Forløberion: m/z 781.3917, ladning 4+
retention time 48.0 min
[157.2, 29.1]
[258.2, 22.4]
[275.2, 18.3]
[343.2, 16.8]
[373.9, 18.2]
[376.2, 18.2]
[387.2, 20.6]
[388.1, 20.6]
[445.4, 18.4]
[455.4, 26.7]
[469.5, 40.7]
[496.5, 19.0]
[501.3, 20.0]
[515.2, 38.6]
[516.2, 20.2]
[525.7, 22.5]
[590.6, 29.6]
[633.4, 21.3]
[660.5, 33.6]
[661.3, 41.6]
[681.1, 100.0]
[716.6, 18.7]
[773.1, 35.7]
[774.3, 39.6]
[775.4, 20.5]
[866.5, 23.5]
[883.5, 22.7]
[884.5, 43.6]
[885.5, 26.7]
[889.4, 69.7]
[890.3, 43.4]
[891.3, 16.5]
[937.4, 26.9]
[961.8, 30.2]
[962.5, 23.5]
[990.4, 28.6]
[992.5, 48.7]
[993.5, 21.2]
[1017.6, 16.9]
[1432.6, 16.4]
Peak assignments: y2 +QK at 275.2, y3 +T at 376.2, y8 at 889.4, y8 2+ at 445.4, y9 +T at 990.4, y13 2+ at 716.6, b4 at 387.2, b6 +HH at 661.3, b7 +I at 774.3, b8 +Y at 937.4, b8 2+ at 469.5, b9 2+ +L at 525.7, b18 2+ at 1017.6, y2-NH3 at 258.2, y16-H2O 2+ at 884.5, a2 at 157.2, a6 at 633.4, b7 iso1 at 775.4, y8 iso1 at 890.3
Candidate: ALSDHHIYLEGTLLKPNMVTPGHAC[Trioxidation]TQK
Conf.: 0.85
Competing matches: none in contention
Modifications: trioxidation on C25 | Elemental formula: C135H216N38O43S2 | Monoisotopic mass: 3121.5325 Da | Bond coverage: 11 of 27 | Protein match: Fructose-bisphosphate aldolase A (ALDOA, P04075) | Organism: Homo sapiens | Order taken from the database: A1-D4, E10-K15, P16-M18, P21-C25, Q27-K28

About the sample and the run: organism=Homo sapiens. Recorded for this sample: material: skeletal muscle biopsy; clinical group: healthy (no neuromuscular disorder); extract: whole tissue protein lysate, tryptic digest. Protein cleavage by trypsin. MS2 spectra: HCD, acquired on Orbitrap Fusion Lumos. Fragments were measured at unit resolution, so match them within 0.5 m/z.